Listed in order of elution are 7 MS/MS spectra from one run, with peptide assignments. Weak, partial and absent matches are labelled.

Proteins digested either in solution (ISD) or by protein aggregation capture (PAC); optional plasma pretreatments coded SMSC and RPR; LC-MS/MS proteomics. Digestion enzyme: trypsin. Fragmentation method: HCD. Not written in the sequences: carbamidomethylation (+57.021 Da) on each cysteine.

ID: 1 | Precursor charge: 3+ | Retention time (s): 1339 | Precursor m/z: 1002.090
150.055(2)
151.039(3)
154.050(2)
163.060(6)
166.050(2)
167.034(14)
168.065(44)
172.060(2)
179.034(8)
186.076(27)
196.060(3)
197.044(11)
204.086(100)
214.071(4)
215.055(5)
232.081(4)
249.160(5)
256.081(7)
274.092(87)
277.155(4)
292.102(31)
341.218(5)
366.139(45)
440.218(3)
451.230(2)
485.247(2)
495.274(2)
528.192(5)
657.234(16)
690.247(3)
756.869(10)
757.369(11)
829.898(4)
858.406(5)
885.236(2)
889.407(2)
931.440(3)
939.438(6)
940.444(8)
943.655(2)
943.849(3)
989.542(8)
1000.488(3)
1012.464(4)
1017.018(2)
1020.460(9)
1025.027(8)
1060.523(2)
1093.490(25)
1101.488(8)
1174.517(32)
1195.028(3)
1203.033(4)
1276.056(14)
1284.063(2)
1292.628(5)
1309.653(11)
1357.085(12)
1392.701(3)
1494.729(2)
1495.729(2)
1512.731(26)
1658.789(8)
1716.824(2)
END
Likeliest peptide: YLYLASN[Glycan:HexNAc3Hex4Fuc1NeuAc1]HSNK 0.90
Monoisotopic mass: 3003.2490 Da
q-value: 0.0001
Measured neutral mass: 3003.248 Da
Order taken from the database: Y1-L2, A5-N7, H8-K11
Identified fragments: 168.065: HexNAc-2H2O; 186.076: HexNAc-H2O; 204.086: HexNAc; 249.160: a2; 274.092: NeuAc-H2O; 277.155: b2; 292.102: NeuAc; 366.139: HexHexNAc; 440.218: b3; 485.247: y4; 528.192: Hex2HexNAc; 657.234: HexHexNAcNeuAc; 756.869: Y1^2; 757.369: y7; 829.898: Y1+Fuc^2; 858.406: Y2^2; 931.440: Y2+Fuc^2; 939.438: Y3^2; 1020.460: Y4^2; 1101.488: Y5^2; 1309.653: Y0; 1512.731: Y1; 1658.789: Y1+Fuc

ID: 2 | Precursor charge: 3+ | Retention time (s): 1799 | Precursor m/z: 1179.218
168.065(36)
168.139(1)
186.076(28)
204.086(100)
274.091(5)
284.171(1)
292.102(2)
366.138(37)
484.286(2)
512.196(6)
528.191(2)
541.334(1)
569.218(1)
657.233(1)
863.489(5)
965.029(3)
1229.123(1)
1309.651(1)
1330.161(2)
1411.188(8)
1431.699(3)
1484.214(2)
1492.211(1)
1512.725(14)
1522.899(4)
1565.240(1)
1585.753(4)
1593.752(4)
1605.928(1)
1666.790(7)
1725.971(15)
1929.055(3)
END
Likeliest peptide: VVTVAALGTNISIHK with an N-glycan of about 2013 Da, composition not settled 0.90
Measured neutral mass: 3534.632 Da
Identified fragments: 168.065: HexNAc-2H2O; 186.076: HexNAc-H2O; 204.086: HexNAc; 284.171: y2; 366.138: HexHexNAc; 484.286: y4; 512.196: HexHexNAcFuc; 528.191: Hex2HexNAc; 541.334: b6; 863.489: Y1^2; 965.029: Y2^2; 1522.899: Y0; 1725.971: Y1; 1929.055: Y2

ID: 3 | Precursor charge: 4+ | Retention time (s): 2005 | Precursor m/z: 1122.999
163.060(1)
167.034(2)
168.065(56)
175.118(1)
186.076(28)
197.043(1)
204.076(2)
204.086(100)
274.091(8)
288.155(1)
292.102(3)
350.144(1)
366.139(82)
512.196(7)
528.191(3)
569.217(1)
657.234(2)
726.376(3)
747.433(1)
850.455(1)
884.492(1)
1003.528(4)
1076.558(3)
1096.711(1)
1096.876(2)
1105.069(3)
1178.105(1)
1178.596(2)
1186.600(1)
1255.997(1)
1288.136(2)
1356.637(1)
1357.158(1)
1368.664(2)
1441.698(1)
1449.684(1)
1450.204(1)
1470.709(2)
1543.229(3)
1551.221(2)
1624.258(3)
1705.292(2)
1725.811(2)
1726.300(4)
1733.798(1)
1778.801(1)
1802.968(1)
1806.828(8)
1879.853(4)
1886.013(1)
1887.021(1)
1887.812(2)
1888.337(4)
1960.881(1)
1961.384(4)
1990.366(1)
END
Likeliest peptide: SVTLQIYNHSLTLSAR plus an N-glycan near 2686 Da; its composition is open 0.90
Measured neutral mass: 4487.967 Da
Identified fragments: 168.065: HexNAc-2H2O; 175.118: y1; 186.076: HexNAc-H2O; 204.086: HexNAc; 288.155: b3; 366.139: HexHexNAc; 512.196: HexHexNAcFuc; 528.191: Hex2HexNAc; 747.433: y7; 884.492: y8; 1003.528: Y1^2; 1076.558: Y1+Fuc^2; 1105.069: Y2^2; 1178.105: Y2+Fuc^2; 1802.968: Y0

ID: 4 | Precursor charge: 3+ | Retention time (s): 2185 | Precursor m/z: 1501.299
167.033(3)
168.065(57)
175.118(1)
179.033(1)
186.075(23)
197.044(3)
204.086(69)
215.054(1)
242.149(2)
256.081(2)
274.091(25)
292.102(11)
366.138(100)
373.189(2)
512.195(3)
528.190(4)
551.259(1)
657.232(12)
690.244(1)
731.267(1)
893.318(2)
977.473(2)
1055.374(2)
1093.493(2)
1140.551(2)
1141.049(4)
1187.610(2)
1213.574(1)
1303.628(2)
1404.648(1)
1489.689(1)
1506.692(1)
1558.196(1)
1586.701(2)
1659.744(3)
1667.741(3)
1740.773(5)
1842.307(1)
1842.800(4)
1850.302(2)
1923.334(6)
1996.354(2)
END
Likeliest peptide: IQMLSFAGEPLPQN[Glycan:HexNAc5Hex6Fuc1NeuAc1]SSMAR 0.90
Monoisotopic mass: 4500.8804 Da
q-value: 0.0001
Measured neutral mass: 4500.875 Da
Order taken from the database: I1-Q2, L4-E9, P10-L11, P12-N14, S15-A18
Identified fragments: 168.065: HexNAc-2H2O; 175.118: y1; 186.075: HexNAc-H2O; 204.086: HexNAc; 242.149: b2; 274.091: NeuAc-H2O; 292.102: NeuAc; 366.138: HexHexNAc; 373.189: b3; 512.195: HexHexNAcFuc; 528.190: Hex2HexNAc; 551.259: y5; 657.232: HexHexNAcNeuAc; 977.473: b9; 1140.551: Y1^2; 1141.049: Y1^2 M+1; 1187.610: b11; 1213.574: Y1+Fuc^2

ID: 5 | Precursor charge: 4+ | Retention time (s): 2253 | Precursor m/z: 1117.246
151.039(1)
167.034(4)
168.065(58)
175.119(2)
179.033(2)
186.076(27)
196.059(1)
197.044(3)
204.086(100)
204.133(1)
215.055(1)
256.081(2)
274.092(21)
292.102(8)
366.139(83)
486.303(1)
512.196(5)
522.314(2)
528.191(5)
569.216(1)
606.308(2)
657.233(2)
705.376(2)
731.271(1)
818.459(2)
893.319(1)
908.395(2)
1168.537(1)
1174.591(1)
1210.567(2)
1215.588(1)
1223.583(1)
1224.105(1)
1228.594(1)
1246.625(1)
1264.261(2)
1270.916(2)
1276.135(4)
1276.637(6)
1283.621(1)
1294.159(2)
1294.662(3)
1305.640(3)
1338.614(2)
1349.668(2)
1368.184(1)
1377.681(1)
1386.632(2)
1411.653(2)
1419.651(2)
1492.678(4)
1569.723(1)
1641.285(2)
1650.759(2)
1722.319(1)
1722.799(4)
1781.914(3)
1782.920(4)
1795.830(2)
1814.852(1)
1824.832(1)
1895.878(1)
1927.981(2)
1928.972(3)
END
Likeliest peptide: unidentified
Measured neutral mass: 4464.955 Da

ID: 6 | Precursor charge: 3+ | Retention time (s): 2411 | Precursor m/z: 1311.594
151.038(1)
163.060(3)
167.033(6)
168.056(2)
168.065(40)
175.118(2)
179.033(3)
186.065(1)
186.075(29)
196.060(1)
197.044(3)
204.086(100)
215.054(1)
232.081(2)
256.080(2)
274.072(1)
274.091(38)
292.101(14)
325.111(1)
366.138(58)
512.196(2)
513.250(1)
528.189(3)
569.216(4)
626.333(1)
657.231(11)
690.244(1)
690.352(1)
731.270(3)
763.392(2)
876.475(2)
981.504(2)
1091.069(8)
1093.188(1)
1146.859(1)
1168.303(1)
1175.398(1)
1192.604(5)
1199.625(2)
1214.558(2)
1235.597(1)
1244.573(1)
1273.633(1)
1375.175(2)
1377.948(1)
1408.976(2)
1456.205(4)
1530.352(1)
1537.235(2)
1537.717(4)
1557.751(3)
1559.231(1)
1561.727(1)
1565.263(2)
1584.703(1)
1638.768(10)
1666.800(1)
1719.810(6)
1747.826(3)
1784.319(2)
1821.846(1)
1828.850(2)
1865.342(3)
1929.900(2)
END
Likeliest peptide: NSFNISNLLVLHLSHNR with an N-glycan of about 1955 Da, composition not settled 0.90
Measured neutral mass: 3931.760 Da
Identified fragments: 168.065: HexNAc-2H2O; 175.118: y1; 186.075: HexNAc-H2O; 204.086: HexNAc; 274.091: NeuAc-H2O; 292.101: NeuAc; 366.138: HexHexNAc; 513.250: y4; 528.189: Hex2HexNAc; 626.333: y5; 657.231: HexHexNAcNeuAc; 763.392: y6; 876.475: y7; 1091.069: Y1^2; 1192.604: Y2^2; 1273.633: Y3^2

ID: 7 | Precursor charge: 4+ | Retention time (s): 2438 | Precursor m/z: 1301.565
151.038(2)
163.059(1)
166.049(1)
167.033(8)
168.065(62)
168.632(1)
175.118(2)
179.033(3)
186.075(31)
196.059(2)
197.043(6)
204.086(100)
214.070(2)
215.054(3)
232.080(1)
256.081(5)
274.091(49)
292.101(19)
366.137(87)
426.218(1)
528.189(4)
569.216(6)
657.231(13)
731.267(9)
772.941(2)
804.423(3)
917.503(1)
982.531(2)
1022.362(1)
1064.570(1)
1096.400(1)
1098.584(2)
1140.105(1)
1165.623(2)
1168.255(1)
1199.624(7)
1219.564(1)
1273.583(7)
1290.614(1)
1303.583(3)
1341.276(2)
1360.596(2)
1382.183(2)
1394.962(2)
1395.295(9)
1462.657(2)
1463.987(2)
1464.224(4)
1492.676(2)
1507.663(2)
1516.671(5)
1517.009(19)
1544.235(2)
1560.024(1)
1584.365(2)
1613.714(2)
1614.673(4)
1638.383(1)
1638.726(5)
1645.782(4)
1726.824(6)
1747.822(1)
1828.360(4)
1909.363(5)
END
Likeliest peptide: LGSFEGLVNLTFIHLQHNR with an N-glycan of about 3008 Da, composition not settled 0.90
Measured neutral mass: 5202.231 Da
Identified fragments: 168.065: HexNAc-2H2O; 175.118: y1; 186.075: HexNAc-H2O; 204.086: HexNAc; 274.091: NeuAc-H2O; 292.101: NeuAc; 366.137: HexHexNAc; 426.218: y3; 528.189: Hex2HexNAc; 657.231: HexHexNAcNeuAc; 804.423: y6; 917.503: y7; 1064.570: y8; 1165.623: y9; 1199.624: Y1^2; 1382.183: Y3^2; 1544.235: Y5^2